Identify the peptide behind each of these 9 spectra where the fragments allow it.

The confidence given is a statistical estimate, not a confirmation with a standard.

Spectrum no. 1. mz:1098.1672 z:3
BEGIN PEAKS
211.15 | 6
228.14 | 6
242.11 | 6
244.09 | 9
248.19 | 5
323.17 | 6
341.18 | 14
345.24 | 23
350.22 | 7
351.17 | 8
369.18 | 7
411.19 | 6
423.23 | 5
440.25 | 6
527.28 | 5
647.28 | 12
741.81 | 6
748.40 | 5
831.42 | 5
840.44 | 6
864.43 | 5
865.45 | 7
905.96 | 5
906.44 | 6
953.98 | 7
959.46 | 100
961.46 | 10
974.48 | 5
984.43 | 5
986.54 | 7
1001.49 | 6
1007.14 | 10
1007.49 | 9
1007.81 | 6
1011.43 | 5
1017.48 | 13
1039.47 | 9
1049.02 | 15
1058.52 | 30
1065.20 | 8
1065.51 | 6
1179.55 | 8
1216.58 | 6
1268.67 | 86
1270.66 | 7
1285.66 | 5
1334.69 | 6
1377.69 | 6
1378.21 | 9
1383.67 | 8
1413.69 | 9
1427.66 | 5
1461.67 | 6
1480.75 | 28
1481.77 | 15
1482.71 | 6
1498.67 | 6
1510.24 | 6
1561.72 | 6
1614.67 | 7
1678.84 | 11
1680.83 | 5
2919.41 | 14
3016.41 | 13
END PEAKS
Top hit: T(+79.97)PSTPQSQHFYQMPTPDPLVPSKPMEDR selected as M+1, 35%; TPST(+79.97)PQSQHFYQMPTPDPLVPSKPMEDR selected as M+1, 30%; TPS(+79.97)TPQSQHFYQMPTPDPLVPSKPMEDR selected as M+1, 10%; TPSTPQS(+79.97)QHFYQMPTPDPLVPSKPMEDR selected as M+1, 5%
The site of the modification is ambiguous.
Neutral mass: 3291.480 Da (M+1 peak)
What each peak is for the first candidate:
ion	m/z
y5+	647.28
y8+	959.46
y9+	1058.52
y11+	1268.67
y12+	1383.67
y13+	1480.75
y15+	1678.84
b12++	741.81
y15-NH3++	831.42
y26-NH3++	1498.67
b4-H3PO4+	369.18
internal PL	211.15
internal PTPD	411.19

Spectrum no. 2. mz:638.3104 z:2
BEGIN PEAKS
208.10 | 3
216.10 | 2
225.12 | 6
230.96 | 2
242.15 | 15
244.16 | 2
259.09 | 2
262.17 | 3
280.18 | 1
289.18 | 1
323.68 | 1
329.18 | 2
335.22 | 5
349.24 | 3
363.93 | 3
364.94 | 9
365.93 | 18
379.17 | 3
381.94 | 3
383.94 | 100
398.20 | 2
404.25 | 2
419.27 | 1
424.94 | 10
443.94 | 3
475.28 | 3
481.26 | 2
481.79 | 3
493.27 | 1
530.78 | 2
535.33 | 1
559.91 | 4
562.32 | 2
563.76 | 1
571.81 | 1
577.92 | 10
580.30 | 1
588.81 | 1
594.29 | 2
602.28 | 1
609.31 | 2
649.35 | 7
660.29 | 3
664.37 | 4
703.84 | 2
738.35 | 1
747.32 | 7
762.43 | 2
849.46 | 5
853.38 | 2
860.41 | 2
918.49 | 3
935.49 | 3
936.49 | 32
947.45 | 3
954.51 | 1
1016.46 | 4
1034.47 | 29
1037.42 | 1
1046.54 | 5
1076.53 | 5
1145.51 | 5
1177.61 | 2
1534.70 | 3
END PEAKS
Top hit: IQSSLSSAS(+79.97)PSK(+4.03), 90%; IQSSLSS(+79.97)ASPSK(+4.03), 5%
The site of the modification is ambiguous.
Elemental formula: C49H83[2H]4N14O23P; Neutral mass: 1274.606 Da; Stretches of unproven order: I1-Q2, S7-S9, P10-K12
What each peak is for the first candidate:
ion	m/z
y3+	335.22
y6+	660.29
y7+	747.32
y8+	860.41
y9+	947.45
y10+	1034.47
b2+	242.15
b3+	329.18
y4-H3PO4+	404.25
y5-H3PO4+	475.28
y6-H3PO4+	562.32
y7-H3PO4+	649.35
y8-H3PO4+	762.43
y9-H3PO4+	849.46
y10-H3PO4+	936.49
y10-H2O+	1016.46
y11-NH3+	1145.51
b2-NH3+	225.12
b4-H2O+	398.20

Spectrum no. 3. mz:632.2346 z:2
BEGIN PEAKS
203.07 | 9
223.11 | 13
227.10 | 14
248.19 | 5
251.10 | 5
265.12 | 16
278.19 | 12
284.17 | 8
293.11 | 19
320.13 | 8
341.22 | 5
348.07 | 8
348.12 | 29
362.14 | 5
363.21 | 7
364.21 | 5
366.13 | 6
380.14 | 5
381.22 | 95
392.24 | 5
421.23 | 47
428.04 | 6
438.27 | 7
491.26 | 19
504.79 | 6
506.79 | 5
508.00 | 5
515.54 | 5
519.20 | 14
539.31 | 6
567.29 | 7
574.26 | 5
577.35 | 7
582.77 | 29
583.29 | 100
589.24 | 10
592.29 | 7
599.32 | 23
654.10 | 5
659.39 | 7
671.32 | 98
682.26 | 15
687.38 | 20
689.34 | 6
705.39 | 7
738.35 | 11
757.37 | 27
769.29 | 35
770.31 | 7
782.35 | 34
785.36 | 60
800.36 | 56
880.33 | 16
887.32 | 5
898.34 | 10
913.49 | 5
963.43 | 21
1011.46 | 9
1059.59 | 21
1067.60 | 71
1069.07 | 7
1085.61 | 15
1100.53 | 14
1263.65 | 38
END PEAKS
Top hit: DSYESYGNS(+79.97)R(+6.02), 99%
Elemental formula: C42[13C]6H69N14O24P; Neutral mass: 1262.455 Da; Stretches of unproven order: D1-S2, G7-R10
What each peak is:
ion	m/z
y4+	519.20
y5+	682.26
y6+	769.29
y7+	898.34
b2+	203.07
b3+	366.13
y3-H3PO4+	364.21
y4-H3PO4+	421.23
y6-H3PO4+	671.32
y7-H3PO4+	800.36
y7-H2O+	880.33
y8-H3PO4+	963.43
b3-H2O+	348.12
internal SYE-H2O	362.14
internal SYE	380.14

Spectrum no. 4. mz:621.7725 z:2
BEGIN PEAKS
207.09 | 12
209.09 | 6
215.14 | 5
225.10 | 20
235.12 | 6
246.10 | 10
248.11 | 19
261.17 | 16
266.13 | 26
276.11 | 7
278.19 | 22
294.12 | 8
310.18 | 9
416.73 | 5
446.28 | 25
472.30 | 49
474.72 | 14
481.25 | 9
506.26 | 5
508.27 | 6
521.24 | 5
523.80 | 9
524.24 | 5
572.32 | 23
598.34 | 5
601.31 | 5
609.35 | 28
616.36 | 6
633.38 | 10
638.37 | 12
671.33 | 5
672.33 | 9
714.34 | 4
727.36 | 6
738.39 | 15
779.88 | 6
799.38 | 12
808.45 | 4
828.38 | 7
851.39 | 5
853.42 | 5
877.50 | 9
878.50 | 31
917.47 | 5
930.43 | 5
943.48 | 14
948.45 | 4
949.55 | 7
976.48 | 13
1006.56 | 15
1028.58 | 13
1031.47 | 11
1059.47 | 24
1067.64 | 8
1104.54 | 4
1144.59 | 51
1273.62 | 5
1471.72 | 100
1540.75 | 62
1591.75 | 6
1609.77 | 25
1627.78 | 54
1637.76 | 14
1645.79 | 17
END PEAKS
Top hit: IT(+79.97)PHTS(+79.97)PAPR(+6.02), 65%; IT(+79.97)PHT(+79.97)SPAPR(+6.02), 25%
The site of the modification is ambiguous.
Neutral mass: 1241.530 Da
What each peak is for the first candidate:
ion	m/z
y2+	278.19
y4+	446.28
y7+	851.39
y8+	948.45
y8++	474.72
y2-NH3+	261.17
y8-H2O+	930.43
y9-H3PO4+	1031.47

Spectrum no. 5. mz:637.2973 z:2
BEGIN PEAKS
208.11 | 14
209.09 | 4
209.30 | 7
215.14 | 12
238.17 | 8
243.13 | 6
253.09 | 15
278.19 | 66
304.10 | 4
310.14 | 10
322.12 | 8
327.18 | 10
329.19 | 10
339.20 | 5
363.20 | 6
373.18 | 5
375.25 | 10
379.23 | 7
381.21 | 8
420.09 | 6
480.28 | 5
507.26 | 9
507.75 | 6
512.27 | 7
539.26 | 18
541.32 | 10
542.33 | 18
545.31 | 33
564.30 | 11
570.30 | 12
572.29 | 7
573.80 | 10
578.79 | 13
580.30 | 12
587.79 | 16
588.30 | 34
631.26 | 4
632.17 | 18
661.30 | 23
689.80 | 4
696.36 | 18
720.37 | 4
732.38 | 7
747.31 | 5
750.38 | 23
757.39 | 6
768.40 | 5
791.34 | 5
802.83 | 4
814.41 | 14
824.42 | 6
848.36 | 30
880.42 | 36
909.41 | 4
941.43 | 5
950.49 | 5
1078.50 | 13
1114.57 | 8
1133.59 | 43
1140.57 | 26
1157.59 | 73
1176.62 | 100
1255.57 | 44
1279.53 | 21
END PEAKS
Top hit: QPTVGGTSST(+79.97)PR(+6.02), 30%; QPTVGGTSS(+79.97)TPR(+6.02), 20%; QPTVGGTS(+79.97)STPR(+6.02), 20%; QPTVGGT(+79.97)SSTPR(+6.02), 15%
The site of the modification is ambiguous.
Neutral mass: 1272.580 Da
What each peak is for the first candidate:
ion	m/z
y2+	278.19
y7+	791.34
y8+	848.36
y8-H3PO4+	750.38
y10-H3PO4+	950.49
b2-H2O+	208.11
b2-NH3+	209.09
b3-NH3+	310.14
parent-H3PO4++	588.30

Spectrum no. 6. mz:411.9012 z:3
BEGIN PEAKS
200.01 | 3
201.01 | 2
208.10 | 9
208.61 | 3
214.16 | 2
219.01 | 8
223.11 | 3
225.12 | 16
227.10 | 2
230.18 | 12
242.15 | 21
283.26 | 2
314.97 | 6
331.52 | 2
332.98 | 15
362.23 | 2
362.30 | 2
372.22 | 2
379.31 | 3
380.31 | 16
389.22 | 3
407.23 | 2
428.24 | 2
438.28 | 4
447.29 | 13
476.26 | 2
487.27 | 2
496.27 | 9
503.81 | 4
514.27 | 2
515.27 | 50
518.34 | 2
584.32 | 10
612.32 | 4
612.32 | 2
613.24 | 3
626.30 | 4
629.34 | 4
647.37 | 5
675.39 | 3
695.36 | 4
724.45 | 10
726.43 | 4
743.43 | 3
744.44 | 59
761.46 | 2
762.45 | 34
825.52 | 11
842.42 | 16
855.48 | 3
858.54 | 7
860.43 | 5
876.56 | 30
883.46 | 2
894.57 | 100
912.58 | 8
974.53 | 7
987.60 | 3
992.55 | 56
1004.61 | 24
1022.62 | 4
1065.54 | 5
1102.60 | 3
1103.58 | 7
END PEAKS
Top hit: LQPER(+6.02)GS(+79.97)PK(+4.03)K(+4.03), 65%
Neutral mass: 1232.682 Da
What each peak is:
ion	m/z
y2+	283.26
y3+	380.31
y8+	992.55
y8+++	331.52
b2+	242.15
y3-H2O+	362.30
y8-H3PO4+	894.57
y8-H2O+	974.53
y9-H3PO4+	1022.62
y9-H2O+	1102.60
y9-NH3+	1103.58
b2-NH3+	225.12
b9-H2O+	1065.54
a2+	214.16
internal PER(+6.02)	389.22
internal PER(+6.02)GS(+79.97)	613.24

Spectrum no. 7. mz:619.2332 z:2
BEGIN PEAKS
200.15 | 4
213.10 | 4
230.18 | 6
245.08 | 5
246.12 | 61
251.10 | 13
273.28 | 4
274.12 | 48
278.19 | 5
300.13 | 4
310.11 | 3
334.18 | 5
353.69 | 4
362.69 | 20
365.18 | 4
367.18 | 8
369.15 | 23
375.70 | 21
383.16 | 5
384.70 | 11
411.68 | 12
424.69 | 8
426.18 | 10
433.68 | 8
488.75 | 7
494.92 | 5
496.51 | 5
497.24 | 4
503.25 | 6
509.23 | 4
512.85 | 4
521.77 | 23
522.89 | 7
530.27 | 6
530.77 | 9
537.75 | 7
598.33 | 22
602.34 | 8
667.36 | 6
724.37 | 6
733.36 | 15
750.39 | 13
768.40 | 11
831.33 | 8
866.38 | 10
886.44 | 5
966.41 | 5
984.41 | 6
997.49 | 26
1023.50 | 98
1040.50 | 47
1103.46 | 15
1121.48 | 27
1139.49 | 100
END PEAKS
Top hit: SWTS(+79.97)PK(+4.03)S(+79.97)SGH, 55%; SWTS(+79.97)PK(+4.03)SS(+79.97)GH, 5%
The site of the modification is ambiguous.
Neutral mass: 1236.452 Da
What each peak is for the first candidate:
ion	m/z
y2+	213.10
y3+	300.13
b2+	274.12
y4-H3PO4+	369.15
y6-H3PO4+	598.33
y7-H3PO4++	383.16
y8-H3PO4+	866.38
y8-H3PO4++	433.68
b9-H3PO4+	984.41
a2+	246.12

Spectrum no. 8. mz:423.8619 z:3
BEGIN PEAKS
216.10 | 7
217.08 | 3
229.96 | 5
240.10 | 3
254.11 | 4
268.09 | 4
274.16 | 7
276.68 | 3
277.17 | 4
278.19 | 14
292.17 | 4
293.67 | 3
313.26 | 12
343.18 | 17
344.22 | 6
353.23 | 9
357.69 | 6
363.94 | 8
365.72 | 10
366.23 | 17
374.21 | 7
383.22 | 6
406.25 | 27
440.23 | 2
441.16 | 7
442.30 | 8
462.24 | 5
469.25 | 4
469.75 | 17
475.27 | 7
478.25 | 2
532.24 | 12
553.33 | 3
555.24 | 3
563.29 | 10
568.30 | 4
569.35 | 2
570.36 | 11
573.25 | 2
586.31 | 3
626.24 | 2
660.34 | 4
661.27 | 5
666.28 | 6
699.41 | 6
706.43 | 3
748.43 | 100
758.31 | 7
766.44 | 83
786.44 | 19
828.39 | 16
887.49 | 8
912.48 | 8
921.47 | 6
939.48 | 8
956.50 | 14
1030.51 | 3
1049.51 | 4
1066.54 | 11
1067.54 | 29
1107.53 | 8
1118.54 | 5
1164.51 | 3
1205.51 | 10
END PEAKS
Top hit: SQS(+79.97)TSEQEK(+4.03)R(+6.02), 80%; S(+79.97)QSTSEQEK(+4.03)R(+6.02), 5%
The site of the modification is ambiguous.
Neutral mass: 1268.564 Da
What each peak is for the first candidate:
ion	m/z
y2+	313.26
y3+	442.30
y4+	570.36
y5+	699.41
y6+	786.44
y7+	887.49
b2+	216.10
y4-NH3+	553.33
y4-H2O++	276.68
y4-NH3++	277.17
y8-H3PO4+	956.50

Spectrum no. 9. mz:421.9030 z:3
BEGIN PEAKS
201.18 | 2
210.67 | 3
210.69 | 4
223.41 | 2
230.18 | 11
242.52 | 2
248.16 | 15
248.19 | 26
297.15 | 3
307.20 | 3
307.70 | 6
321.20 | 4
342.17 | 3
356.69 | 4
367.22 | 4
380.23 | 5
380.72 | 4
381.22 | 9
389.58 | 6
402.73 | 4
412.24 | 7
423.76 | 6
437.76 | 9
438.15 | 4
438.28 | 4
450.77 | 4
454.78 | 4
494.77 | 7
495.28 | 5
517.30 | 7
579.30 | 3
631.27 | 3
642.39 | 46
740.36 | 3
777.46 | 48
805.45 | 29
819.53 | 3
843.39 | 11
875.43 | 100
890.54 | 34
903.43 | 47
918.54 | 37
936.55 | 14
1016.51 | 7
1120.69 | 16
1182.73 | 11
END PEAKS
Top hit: R(+6.02)R(+6.02)TS(+79.97)FYLPK(+4.03), 55%; R(+6.02)R(+6.02)T(+79.97)SFYLPK(+4.03), 40%
The site of the modification is ambiguous.
Neutral mass: 1262.687 Da
What each peak is for the first candidate:
ion	m/z
y2+	248.19
b4++	297.15
b5+	740.36
b6+	903.43
b7+	1016.51
y2-H2O+	230.18
b4-H3PO4++	248.16
b5-H3PO4+	642.39
b6-H3PO4+	805.45
b7-H3PO4+	918.54
a6+	875.43

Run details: Species of origin: Homo sapiens. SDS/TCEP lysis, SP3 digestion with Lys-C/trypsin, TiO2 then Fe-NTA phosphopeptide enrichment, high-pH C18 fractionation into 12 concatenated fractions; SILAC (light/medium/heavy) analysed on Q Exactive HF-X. Enzymatic digestion was performed using trypsin. Mass spectrometer: Q Exactive HF-X. Processing: isotope clusters collapsed and converted to charge 1; other peaks left as measured.